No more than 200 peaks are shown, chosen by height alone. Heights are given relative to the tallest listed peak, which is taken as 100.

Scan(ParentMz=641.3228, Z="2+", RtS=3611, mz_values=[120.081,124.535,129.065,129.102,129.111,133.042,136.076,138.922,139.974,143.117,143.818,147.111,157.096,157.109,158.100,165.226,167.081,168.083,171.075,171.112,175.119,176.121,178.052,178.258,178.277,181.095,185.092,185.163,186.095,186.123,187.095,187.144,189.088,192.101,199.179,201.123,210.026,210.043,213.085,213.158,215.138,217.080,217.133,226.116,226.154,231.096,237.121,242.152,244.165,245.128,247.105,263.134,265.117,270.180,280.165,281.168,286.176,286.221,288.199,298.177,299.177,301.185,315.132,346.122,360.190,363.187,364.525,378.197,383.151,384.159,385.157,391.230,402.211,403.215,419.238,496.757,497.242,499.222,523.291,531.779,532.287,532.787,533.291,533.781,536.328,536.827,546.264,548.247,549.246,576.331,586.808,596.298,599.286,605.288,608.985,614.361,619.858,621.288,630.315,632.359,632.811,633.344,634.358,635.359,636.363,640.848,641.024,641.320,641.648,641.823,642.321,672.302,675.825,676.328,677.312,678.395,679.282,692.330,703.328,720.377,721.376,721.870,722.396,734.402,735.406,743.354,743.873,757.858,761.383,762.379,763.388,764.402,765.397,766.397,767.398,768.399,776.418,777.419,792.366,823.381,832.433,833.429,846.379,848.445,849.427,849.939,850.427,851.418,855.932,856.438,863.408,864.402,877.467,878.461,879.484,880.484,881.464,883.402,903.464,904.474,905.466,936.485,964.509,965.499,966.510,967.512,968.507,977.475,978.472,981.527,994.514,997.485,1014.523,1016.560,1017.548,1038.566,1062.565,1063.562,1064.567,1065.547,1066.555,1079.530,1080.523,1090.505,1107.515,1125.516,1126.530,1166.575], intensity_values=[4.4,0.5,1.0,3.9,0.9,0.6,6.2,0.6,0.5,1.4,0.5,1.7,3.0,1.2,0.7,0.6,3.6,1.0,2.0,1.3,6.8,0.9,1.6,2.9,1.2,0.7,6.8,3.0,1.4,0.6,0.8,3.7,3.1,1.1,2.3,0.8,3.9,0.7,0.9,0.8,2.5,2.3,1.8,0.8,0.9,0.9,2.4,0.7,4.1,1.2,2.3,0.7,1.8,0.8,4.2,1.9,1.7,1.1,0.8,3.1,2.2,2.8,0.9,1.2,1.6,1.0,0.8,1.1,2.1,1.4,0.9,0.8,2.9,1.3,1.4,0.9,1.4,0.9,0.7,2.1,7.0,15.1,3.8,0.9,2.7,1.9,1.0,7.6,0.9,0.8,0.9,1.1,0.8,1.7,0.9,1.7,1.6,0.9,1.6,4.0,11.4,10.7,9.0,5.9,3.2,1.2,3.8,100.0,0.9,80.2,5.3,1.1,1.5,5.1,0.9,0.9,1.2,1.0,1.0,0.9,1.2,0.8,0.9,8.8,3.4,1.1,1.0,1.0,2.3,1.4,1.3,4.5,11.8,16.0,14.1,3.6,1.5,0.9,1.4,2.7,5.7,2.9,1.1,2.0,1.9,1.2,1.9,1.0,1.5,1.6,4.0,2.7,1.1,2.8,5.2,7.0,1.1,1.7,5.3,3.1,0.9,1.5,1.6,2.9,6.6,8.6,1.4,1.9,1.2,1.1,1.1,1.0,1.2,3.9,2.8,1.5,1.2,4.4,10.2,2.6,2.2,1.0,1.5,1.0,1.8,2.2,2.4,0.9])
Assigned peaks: y1 (175.12), y3 (419.24), y6 (734.40), y7 (849.43), y9 (1125.52), b4 (548.25), b5 (679.28), b6 (792.37), b7 (863.41), b9 (1107.52), y1-18 (157.11), y3-17 (402.21), b7-17 (846.38), b9-17 (1090.51), a1 (129.11), a9 (1079.53), precursor-17^2+ (632.81), precursor^2+ (641.32), immonium F (120.08), y1 M+1 (176.12), y3-17 M+1 (403.22), b4 M+1 (549.25), precursor^2+ M+1 (641.82), precursor^2+ M+2 (642.32), y6 M+1 (735.41), y7 M+1 (850.43)
Top candidate: RFEDMIAPFR
Confidence: almost certain, 99%
Molecular formula: C58H88N16O15S
Precursor mass error: -2.0 ppm
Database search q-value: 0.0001
Protein match: Solute carrier family 12 member 3 (Slc12a3, P59158)
Species: Mus musculus
Observed mass: 1280.631 Da

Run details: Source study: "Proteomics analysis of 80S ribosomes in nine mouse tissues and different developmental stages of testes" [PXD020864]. The sample analysed here came from Mus musculus. Sample conditions: material: kidney; time: adult; extract: 80S ribosome (monosome) proteins. Enzyme used for proteolysis: trypsin. Instrument: Orbitrap Fusion Lumos (fragmentation by HCD).